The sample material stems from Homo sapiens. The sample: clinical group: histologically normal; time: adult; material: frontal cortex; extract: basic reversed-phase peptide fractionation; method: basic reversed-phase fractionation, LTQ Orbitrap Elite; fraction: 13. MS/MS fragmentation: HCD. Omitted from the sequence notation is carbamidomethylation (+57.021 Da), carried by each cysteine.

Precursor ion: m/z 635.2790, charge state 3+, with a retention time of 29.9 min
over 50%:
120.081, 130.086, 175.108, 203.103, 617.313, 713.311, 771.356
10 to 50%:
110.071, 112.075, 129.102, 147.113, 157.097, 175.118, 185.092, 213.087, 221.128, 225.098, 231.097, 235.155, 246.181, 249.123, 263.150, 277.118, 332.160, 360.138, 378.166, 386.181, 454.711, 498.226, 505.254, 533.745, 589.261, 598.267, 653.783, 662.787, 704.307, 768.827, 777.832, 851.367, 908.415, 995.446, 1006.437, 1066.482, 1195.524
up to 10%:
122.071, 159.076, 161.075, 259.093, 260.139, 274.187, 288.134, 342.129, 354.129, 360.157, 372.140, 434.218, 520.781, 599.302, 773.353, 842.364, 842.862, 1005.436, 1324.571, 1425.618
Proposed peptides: {"TTFETEEASHHEACVR": "99%"}
Molecular formula: C78H118N24O30S; Precursor mass error: -0.8 ppm; Intensity explained: 75%; Protein: Septin-8 (SEPTIN8, Q92599); Location: 67-82; Organism: Homo sapiens; Stretches of unproven order: H11-E12
Ion assignments: 110.071 is immonium H, 120.081 is immonium F, 159.076 is internal AS, 175.108 is a2, 175.118 is y1, 185.092 is b2-H2O, 203.103 is b2, 213.087 is internal ET-H2O, 221.128 is internal TF-CO, 225.098 is internal SH, 231.097 is internal ET, 249.123 is internal TF, 259.093 is internal EE, 274.187 is y2, 277.118 is internal FE, 332.160 is b3-H2O, 342.129 is internal ETE-H2O, 360.138 is internal ETE, 360.157 is internal TFE-H2O, 378.166 is internal TFE, 386.181 is y6^2+, 434.218 is y3, 454.711 is y7^2+, 498.226 is y8^2+, 505.254 is y4, 533.745 is y9^2+, 589.261 is y10-H2O^2+, 598.267 is y10^2+, 653.783 is y11-H2O^2+, 662.787 is y11^2+, 704.307 is y12-H2O^2+, 713.311 is y12^2+, 768.827 is y13-H2O^2+, 771.356 is y6, 777.832 is y13^2+, 842.364 is y14-H2O^2+, 842.862 is y14-NH3^2+, 851.367 is y14^2+, 908.415 is y7, 995.446 is y8, 1066.482 is y9, 1195.524 is y10, 1324.571 is y11, 1425.618 is y12